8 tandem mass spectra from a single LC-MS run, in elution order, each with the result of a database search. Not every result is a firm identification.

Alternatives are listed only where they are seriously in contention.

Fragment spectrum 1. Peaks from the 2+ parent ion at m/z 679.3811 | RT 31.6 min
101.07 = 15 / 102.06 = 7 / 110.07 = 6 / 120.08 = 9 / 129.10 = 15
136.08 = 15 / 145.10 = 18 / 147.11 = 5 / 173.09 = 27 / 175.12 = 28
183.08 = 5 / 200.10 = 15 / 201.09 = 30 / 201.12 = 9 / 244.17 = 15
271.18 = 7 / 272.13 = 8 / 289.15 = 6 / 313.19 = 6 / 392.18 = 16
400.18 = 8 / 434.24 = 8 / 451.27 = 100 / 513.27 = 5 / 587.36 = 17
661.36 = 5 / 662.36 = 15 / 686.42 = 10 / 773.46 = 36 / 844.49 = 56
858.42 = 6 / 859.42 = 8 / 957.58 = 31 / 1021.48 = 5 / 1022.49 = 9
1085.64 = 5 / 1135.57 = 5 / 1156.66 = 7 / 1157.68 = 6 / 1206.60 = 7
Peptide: AEAQLASVAEVLR with an M+1 precursor
ID confidence: 0.99
Matched intensity: 53%
Protein: DUF748 domain-containing protein (DVU_0961, Q72DG8)
Protein's organism: Nitratidesulfovibrio vulgaris
Precursor neutral mass: 1356.748 Da (M+1 peak)
Annotation: 101.07 Imm-Q, 102.06 Imm-E, 173.09 a2, 175.12 y1, 183.08 b2-H2O, 200.10 int(AQ), 201.09 b2, 271.18 y2-NH3, 272.13 b3, 313.19 int(AQL), 400.18 b4, 513.27 b5, 587.36 y5, 686.42 y6, 773.46 y7, 844.49 y8, 957.58 y9, 1085.64 y10, 1156.66 y11

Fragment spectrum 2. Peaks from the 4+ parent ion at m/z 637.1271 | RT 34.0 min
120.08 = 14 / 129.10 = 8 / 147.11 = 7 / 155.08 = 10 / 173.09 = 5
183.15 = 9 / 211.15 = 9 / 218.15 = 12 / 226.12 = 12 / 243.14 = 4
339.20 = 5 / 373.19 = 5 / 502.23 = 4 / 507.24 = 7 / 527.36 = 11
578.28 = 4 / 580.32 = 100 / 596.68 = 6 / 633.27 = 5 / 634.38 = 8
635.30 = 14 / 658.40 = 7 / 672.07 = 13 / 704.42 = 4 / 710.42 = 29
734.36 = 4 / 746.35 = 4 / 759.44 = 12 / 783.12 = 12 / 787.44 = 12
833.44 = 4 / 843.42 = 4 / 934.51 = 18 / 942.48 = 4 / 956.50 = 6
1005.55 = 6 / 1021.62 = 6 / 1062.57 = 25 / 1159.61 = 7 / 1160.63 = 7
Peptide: LEELGRLPLPGVKPLVVVGAGGSMR with an M+1 precursor
ID confidence: 0.90
Matched intensity: 10%
Protein: Alcohol dehydrogenase, iron-containing (DVU_2885, Q727H0)
Protein's organism: Nitratidesulfovibrio vulgaris
Precursor neutral mass: 2544.479 Da (M+1 peak)
Annotation: 243.14 b2, 507.24 y5, 578.28 y6, 635.30 y7, 734.36 y8, 833.44 y9, 1021.62 b9

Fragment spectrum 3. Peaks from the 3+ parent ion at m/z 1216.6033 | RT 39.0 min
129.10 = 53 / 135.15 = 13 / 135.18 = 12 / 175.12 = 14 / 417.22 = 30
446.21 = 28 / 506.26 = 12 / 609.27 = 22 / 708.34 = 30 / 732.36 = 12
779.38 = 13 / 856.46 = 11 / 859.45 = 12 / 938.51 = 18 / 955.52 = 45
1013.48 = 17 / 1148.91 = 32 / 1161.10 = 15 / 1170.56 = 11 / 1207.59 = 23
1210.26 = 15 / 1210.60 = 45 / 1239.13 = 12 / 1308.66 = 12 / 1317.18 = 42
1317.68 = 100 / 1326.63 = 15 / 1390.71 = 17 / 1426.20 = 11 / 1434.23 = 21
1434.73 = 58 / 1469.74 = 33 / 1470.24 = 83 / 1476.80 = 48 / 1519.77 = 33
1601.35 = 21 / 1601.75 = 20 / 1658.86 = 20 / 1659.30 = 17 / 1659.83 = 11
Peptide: AMKDYVASFPYAAIARDQLAHGVAELSTHDNQR with an M+2 precursor
ID confidence: 0.55
Other candidates: AMKDYVASFPYAAIARDQ[Deamidated]LAHGVAELSTHDNQR with an M+1 precursor 0.35
Protein: ABC transporter, periplasmic substrate-binding protein (DVU_3162, Q725I7)
Protein's organism: Nitratidesulfovibrio vulgaris
Precursor neutral mass: 3646.788 Da (M+2 peak)
Annotation, taking the likeliest candidate: 175.12 y1, 417.22 y3, 446.21 b4, 506.26 int(KDYV), 609.27 b5, 708.34 b6, 732.36 y13(2+), 779.38 b7, 1013.48 b9, 1170.56 y10, 1210.26 p-NH3(3+), 1210.60 p-NH3(3+) iso1, 1308.66 y24-NH3(2+), 1317.18 y24(2+), 1317.68 y24(2+) iso1, 1326.63 y12, 1390.71 y25(2+), 1434.23 y26(2+), 1434.73 y26(2+) iso1, 1469.74 y27(2+), 1470.24 y27(2+) iso1

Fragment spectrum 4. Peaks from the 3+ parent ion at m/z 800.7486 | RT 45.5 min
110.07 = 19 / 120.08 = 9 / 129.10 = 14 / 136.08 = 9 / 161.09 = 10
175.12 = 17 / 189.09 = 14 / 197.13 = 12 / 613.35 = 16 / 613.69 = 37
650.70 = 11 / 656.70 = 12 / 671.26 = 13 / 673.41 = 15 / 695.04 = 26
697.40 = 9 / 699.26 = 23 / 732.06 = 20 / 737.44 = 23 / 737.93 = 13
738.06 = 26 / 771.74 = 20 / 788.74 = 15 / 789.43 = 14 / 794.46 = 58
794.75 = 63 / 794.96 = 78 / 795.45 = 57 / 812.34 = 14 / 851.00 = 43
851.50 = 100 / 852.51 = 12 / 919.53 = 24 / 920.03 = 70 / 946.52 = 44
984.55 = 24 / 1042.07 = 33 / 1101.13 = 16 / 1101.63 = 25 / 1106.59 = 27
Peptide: STEDEHLN[Deamidated]EIIGAALYLAQRR
ID confidence: 0.40
Other candidates: STEDEHLNEIIGAALYLAQ[Deamidated]RR 0.30; another sequence or form 0.30
Precursor neutral mass: 2399.224 Da
Annotation, taking the likeliest candidate: 110.07 Imm-H, 136.08 Imm-Y, 161.09 a2, 175.12 y1, 189.09 b2, 695.04 y18(3+), 699.26 b6, 737.44 y13(2+), 738.06 y19(3+), 771.74 y20(3+), 794.75 p-H2O(3+), 794.96 y14(2+), 812.34 b7, 851.50 y15(2+), 920.03 y16(2+), 984.55 y17(2+), 1042.07 y18(2+), 1101.63 y10-NH3, 1106.59 y19(2+)

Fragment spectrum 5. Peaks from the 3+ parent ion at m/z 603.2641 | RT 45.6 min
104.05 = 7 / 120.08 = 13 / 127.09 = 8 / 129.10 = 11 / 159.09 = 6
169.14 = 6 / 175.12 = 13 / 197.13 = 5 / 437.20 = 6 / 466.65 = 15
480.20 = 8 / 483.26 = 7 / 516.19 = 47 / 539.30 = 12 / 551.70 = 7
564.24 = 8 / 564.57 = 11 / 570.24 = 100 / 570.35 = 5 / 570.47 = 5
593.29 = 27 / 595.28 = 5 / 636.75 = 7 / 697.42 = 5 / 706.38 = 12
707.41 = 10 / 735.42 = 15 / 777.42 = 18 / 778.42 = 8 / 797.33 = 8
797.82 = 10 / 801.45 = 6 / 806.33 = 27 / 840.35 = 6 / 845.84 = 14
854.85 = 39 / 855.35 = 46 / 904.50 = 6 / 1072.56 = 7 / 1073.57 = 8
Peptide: VPSYMNWDALGVMMR and a calcium ion in place of two protons (+37.947 Da), position not fixed by the fragments
ID confidence: 0.90
Protein: Carbon monoxide-induced hydrogenase CooH, putative (DVU_2291, Q729Q8)
Protein's organism: Nitratidesulfovibrio vulgaris
Precursor neutral mass: 1806.770 Da
Annotation: 104.05 Imm-M, 159.09 Imm-W, 169.14 a2, 175.12 y1, 197.13 b2, 437.20 y3, 570.24 y14(3+), 593.29 y5, 706.38 y6, 777.42 y7, 797.33 y13-H2O(2+), 797.82 y13-NH3(2+), 806.33 y13(2+), 845.84 y14-H2O(2+), 854.85 y14(2+), 855.35 y14(2+) iso1

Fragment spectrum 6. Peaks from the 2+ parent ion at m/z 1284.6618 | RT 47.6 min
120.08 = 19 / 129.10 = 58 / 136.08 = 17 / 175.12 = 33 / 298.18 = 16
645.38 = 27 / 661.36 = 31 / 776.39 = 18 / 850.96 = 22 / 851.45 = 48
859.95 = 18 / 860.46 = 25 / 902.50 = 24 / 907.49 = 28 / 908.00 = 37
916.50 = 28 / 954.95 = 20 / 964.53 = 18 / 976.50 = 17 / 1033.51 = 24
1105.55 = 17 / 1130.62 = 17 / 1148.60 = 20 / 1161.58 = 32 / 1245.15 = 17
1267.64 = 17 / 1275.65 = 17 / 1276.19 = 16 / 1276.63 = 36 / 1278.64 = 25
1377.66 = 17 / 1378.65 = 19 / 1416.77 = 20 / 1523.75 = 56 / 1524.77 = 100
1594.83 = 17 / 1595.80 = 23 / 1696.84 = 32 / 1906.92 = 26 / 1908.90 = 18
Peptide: LTIEGMNLTAPFMTATVDGSLSAAR with an M+1 precursor
ID confidence: 0.85
Other candidates: another sequence or form 0.15
Matched intensity: 22%
Protein: AsmA family protein (DVU_0815, Q72DW4)
Protein's organism: Nitratidesulfovibrio vulgaris
Precursor neutral mass: 2567.309 Da (M+1 peak)
Annotation: 120.08 Imm-F, 175.12 y1, 661.36 y7, 776.39 y8, 976.50 y10, 1148.60 y12, 1275.65 p-NH3(2+), 1523.75 y15, 1906.92 b18

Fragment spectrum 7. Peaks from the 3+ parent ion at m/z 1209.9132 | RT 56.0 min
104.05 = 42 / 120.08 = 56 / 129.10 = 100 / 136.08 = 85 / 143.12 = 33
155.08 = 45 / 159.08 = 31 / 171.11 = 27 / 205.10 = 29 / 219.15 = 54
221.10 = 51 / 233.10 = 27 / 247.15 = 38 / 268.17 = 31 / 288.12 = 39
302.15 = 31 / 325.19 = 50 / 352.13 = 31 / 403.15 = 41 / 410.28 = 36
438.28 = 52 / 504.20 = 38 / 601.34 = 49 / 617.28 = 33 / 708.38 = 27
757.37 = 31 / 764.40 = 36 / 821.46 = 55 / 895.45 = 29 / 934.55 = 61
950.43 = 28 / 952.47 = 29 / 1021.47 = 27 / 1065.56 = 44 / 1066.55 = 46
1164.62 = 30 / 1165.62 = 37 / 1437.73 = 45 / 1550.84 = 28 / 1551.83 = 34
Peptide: ATEEINVISSDTAEGMSQSAAAITEVADMASELER with an M+1 precursor
ID confidence: 0.55
Other candidates: another sequence or form 0.45
Precursor neutral mass: 3626.718 Da (M+1 peak)
Annotation: 104.05 Imm-M, 155.08 b2-H2O, 757.37 b7, 950.43 y8, 1021.47 y9

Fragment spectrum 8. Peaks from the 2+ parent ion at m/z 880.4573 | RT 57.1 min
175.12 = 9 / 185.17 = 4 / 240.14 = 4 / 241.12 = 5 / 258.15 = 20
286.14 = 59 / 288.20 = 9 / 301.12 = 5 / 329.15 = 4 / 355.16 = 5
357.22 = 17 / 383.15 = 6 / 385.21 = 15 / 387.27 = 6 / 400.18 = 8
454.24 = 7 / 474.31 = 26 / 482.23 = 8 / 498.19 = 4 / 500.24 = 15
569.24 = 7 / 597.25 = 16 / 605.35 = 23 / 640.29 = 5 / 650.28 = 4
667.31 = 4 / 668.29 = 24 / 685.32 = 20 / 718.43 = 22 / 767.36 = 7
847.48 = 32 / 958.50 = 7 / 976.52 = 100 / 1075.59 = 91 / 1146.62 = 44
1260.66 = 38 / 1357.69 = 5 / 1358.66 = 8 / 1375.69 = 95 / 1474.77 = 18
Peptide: N[Deamidated]GLVDNAVEELMSVLR
ID confidence: 0.95
Matched intensity: 93%
Protein: Adenylate kinase (adkA, Q6LYG0)
Protein's organism: Methanococcus maripaludis
Precursor neutral mass: 1758.900 Da
Annotation: 175.12 y1, 258.15 a3, 286.14 b3, 288.20 y2, 301.12 int(DNA), 329.15 int(VDN), 357.22 a4, 385.21 b4, 387.27 y3, 400.18 int(VDNA), 474.31 y4, 482.23 b5-H2O, 500.24 b5, 597.25 b6-NH3, 605.35 y5, 667.31 b7-H2O, 668.29 b7-NH3, 685.32 b7, 718.43 y6, 767.36 b8-NH3, 847.48 y7, 958.50 y8-H2O, 976.52 y8, 1075.59 y9, 1146.62 y10, 1260.66 y11, 1357.69 y12-H2O, 1358.66 y12-NH3, 1375.69 y12, 1474.77 y13

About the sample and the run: Species listed for the study: Nitratidesulfovibrio vulgaris str. Hildenborough and Methanococcus maripaludis S2. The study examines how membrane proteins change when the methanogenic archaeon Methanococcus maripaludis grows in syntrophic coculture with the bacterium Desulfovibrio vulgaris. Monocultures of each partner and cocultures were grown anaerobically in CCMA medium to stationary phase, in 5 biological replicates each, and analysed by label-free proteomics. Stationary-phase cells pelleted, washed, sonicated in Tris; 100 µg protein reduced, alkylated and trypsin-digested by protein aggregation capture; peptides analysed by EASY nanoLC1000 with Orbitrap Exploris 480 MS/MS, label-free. The sample: material: whole cells; medium: CCMA medium, anaerobic, 37 °C; time: stationary phase. Enzymatic digestion was performed using trypsin. Fragment spectra were generated by HCD and measured on Orbitrap Exploris 480.